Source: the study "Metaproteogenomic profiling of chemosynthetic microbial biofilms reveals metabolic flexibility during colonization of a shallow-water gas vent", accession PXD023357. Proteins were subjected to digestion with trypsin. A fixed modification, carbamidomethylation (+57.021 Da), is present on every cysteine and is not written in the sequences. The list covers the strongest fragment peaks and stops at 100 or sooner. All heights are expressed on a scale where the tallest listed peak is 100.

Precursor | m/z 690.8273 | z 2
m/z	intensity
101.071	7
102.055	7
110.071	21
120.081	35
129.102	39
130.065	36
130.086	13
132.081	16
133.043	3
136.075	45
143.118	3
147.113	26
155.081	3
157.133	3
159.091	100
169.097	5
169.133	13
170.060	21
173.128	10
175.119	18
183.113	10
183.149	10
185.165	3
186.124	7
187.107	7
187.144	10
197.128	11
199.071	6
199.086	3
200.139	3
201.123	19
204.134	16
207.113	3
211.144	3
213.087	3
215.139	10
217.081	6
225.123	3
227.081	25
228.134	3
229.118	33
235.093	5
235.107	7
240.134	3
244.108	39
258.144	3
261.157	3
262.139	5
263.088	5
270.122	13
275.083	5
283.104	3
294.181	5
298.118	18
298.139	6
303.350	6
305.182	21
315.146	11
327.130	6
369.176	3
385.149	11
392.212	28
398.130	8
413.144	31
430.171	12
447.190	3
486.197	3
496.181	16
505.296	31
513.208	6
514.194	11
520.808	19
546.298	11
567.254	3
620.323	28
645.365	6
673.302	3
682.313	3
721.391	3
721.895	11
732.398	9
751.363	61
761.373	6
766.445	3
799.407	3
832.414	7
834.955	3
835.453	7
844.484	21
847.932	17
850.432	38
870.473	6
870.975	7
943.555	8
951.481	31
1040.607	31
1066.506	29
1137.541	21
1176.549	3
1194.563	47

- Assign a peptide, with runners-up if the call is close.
  WGADTVMDLSTGK 99%

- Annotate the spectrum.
  y1-H2O = 129.102 | y1-NH3 = 130.086 | y1 = 147.113 | imm. W = 159.091 | int TV-CO = 173.128 | int TV-H2O = 183.113 | y2-H2O = 186.124 | y2-NH3 = 187.107 | int DT-H2O = 199.071 | int TV = 201.123 | y2 = 204.134 | int DT = 217.081 | int DL = 229.118 | b2 = 244.108 | y3 = 305.182 | b3 = 315.146 | y4 = 392.212 | b4 = 430.171 | int DTVM = 447.190 | y5 = 505.296 | b5-H2O = 513.208 | y6 = 620.323 | parent-NH3++ = 682.313 | y7 = 751.363 | y8-H2O = 832.414 | y8 = 850.432 | y9 = 951.481 | y10 = 1066.506 | y11 = 1137.541 | y12-H2O = 1176.549 | y12 = 1194.563

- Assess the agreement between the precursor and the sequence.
  Error in ppm: +0.7 (calculated m/z 690.8268).

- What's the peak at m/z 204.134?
  For m/z 204.134, the assignment is y2: the last 2 residues (GK), charge 1+.

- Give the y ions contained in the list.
  y1, y2, y3, y4, y5, y6, y7, y8, y9, y10, y11 and y12.

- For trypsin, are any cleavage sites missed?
  No missed cleavages.